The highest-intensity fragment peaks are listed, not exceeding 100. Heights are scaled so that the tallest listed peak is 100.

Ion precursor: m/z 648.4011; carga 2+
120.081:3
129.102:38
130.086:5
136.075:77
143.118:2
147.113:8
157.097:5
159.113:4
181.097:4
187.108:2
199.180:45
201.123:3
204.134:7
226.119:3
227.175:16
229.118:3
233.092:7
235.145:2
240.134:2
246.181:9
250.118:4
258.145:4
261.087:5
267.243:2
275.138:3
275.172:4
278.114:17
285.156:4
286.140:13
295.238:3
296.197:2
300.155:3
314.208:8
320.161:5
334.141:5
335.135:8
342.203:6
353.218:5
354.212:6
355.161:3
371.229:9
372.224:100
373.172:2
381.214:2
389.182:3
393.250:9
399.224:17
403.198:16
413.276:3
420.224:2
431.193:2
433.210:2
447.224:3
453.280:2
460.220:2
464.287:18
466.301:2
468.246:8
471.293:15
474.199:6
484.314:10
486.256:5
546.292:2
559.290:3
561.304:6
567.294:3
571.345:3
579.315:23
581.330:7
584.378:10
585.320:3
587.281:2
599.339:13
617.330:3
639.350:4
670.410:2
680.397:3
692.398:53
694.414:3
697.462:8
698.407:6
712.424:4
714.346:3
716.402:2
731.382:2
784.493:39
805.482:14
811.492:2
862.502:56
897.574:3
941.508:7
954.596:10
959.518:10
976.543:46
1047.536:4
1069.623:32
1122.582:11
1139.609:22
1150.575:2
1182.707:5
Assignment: ILDGISLLVPAGK
Estimated probability: 0.99
Modifications: none
Elemental formula: C60H106N14O17
Monoisotopic mass: 1294.7860 Da
Precursor mass error: +1.2 ppm
Bond coverage: 12 of 12
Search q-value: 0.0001
Protein's organism: Pisum sativum
Precursor neutral mass: 1294.788 Da
Order taken from the database: none
Assignments: 129.102: y1-H2O, 130.086: y1-NH3, 147.113: y1, 187.108: y2-NH3, 199.180: a2, 204.134: y2, 226.119: int. PAG, 227.175: b2, 258.145: y3-NH3, 275.172: y3, 286.140: int. LDG, 314.208: a3, 342.203: b3, 354.212: y4-H2O, 371.229: a4, 372.224: y4, 373.172: int. DGIS, 381.214: b4-H2O, 399.224: b4, 413.276: int. SLLV, 471.293: y5, 571.345: a6, 581.330: b6-H2O, 584.378: y6, 599.339: b6, 694.414: b7-H2O, 697.462: y7, 712.424: b7, 784.493: y8, 897.574: y9, 954.596: y10, 1069.623: y11, 1182.707: y12
Probably co-isolated: GVYNGLLDAFVK (2+), giving 157.097: b2, 246.181: y2, 320.161: b3, 393.250: y3, 464.287: y4, 579.315: y5, 692.398: y6, 805.482: y7, 862.502: y8, 976.543: y9, 1139.609: y10

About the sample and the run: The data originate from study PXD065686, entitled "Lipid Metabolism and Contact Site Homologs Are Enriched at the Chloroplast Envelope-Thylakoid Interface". Sample origin: Lathyrus oleraceus. Conditions of this sample: material: chloroplast membrane fraction; extract: sucrose gradient membrane fraction, in-gel tryptic digest. Protein cleavage by trypsin. Spectrometer: Orbitrap Eclipse.